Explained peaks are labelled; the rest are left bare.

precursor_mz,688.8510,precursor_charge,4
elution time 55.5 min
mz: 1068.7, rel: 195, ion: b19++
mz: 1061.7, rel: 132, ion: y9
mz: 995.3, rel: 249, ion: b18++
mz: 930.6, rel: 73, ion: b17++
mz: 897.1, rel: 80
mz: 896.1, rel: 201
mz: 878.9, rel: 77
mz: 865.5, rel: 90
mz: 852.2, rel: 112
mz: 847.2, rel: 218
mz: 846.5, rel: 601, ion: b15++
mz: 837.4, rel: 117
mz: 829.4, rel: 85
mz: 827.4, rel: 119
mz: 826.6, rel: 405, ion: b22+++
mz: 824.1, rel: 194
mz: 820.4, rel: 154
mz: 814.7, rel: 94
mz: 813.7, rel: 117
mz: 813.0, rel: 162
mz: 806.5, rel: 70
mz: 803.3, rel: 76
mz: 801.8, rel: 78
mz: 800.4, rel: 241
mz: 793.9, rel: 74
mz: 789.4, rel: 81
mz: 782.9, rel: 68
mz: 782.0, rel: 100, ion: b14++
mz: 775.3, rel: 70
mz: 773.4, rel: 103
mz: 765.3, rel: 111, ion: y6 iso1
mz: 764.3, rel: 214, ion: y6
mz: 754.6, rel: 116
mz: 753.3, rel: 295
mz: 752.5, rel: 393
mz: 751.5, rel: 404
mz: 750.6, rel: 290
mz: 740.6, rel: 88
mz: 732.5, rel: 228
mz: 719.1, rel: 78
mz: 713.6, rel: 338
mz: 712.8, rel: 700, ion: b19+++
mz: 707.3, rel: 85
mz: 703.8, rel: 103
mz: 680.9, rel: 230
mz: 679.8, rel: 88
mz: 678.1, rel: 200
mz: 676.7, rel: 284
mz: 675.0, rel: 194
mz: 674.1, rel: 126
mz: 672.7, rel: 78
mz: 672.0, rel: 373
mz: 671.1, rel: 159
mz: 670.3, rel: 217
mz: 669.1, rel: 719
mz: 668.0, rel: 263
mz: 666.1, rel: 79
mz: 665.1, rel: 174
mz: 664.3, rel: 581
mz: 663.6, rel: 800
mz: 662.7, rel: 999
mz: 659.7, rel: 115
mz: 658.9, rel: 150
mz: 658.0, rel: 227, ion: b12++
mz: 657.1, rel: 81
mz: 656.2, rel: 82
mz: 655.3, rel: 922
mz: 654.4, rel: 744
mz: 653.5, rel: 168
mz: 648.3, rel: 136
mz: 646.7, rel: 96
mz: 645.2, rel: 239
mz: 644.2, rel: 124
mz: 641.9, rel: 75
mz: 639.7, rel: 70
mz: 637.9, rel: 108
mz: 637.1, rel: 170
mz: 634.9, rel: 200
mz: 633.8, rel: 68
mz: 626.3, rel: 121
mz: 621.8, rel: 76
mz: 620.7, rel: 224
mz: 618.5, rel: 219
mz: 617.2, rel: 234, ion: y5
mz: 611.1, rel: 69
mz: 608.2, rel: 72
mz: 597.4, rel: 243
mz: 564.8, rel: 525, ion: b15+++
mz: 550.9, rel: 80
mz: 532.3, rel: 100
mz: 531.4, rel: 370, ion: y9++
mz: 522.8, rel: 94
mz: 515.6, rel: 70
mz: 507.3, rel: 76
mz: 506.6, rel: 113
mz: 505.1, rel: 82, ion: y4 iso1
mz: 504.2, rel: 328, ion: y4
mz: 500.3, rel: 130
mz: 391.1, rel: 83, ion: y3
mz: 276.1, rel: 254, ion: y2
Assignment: VRVSGQGLHEGH(cam)TFEPAEFIIDTR
Conf.: 25%
Also possible: (cam)-VRVSGQGLHEGHTFEPAEFIIDTR (confidence 15%); VRVSGQGLHEGHTFE(cam)PAEFIIDTR (confidence 15%); VRVSGQGLH(cam)EGHTFEPAEFIIDTR (confidence 5%)
These differ only in where the modification sits.

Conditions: Proteins were cut into peptides with trypsin. Tandem mass spectra were obtained by CID. MS2 resolution: low (0.5 m/z tolerance).